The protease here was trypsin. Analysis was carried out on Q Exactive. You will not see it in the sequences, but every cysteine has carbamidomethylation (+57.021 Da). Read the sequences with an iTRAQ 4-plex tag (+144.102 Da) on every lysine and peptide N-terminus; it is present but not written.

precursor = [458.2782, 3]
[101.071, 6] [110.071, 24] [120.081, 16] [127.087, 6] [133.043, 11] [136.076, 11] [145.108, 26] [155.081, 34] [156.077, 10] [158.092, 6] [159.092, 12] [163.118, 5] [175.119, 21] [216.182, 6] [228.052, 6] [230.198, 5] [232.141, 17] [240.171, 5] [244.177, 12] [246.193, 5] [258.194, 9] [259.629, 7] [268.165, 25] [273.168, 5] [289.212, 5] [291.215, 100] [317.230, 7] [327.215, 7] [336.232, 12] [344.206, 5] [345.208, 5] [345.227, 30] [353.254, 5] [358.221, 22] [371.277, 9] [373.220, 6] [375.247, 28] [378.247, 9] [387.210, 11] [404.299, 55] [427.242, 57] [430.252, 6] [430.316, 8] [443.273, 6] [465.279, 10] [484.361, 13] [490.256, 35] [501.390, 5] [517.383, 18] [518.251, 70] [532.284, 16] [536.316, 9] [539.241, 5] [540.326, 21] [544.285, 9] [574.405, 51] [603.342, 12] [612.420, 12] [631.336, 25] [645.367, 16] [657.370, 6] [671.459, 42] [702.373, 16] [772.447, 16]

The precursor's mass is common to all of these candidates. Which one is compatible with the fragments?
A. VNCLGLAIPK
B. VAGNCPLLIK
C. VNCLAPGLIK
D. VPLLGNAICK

(C)

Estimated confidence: 0.99
What each peak is:
291.215: y1
404.299: y2
517.383: y3
574.405: y4
671.459: y5
336.232: y5^2
244.177: b1
358.221: b2
518.251: b3
631.336: b4
702.373: b5
216.182: a1
490.256: a3
603.342: a4
127.087: int PG-CO
155.081: int PG
268.165: int PGL
133.043: imm C(cam)
145.108: intact tag